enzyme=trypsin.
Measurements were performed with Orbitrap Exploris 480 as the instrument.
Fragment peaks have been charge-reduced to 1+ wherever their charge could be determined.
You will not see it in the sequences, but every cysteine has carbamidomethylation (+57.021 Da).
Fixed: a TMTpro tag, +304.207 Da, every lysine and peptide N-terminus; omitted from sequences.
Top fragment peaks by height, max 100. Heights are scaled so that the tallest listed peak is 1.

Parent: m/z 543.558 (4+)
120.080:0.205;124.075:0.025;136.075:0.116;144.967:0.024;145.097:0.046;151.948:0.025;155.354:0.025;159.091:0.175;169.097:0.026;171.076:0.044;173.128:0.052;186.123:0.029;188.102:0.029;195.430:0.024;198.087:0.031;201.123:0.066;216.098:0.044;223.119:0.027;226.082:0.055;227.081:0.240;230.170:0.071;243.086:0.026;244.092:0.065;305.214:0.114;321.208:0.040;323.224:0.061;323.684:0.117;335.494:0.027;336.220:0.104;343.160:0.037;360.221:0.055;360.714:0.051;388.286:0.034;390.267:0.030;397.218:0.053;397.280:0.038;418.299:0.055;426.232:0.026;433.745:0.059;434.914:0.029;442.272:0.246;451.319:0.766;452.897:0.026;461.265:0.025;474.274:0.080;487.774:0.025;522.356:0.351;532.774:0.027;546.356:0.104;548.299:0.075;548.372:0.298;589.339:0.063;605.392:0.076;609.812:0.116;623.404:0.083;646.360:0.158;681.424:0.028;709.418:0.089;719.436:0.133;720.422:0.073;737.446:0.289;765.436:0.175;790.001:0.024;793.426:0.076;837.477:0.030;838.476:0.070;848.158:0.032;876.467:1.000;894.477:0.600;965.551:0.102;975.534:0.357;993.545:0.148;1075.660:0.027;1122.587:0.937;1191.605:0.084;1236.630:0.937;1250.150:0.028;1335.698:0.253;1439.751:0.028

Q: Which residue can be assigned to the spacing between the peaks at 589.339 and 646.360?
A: With a residue mass of 57.021, glycine (G) matches the gap of 57.021.

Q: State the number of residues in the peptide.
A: 14 residues long.

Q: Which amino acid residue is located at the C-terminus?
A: Lysine (K).

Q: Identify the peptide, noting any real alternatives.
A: HFGFTVENVVNTAK
P(correct): 0.99

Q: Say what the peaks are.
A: 876.47 b5-H2O; 1122.59 b7; 1236.63 b8; 451.32 y1; 894.48 b5; 975.53 b6-H2O; 522.36 y2; 737.45 y4; 1335.70 b9; 442.27 b1; 120.08 imm(F); 765.44 a4; 646.36 b3; 993.55 b6; 719.44 y4-H2O; 323.68 b3(2+); 609.81 b8-H2O(2+); 305.21 cleaved tag; 965.55 a6; 623.40 y3; 793.43 b4; 605.39 y3-H2O; 720.42 y4-NH3; 201.12 internal-TV; 244.09 internal-EN; 589.34 b2; 360.22 y4-H2O(2+); 226.08 internal-EN-H2O; 397.22 b4(2+); 173.13 internal-TV-CO; 360.71 y4-NH3(2+); 216.10 internal-NT; 343.16 internal-VEN; 198.09 internal-NT-H2O; 188.10 internal-NT-CO

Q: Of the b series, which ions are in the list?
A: b1, b2, b3, b4, b5, b6, b7, b8 and b9.

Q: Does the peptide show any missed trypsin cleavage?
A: No missed cleavages.

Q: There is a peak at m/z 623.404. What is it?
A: m/z 623.404 represents y3, namely the last 3 residues (TAK), charge 1+.

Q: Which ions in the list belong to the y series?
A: y1, y2, y3 and y4.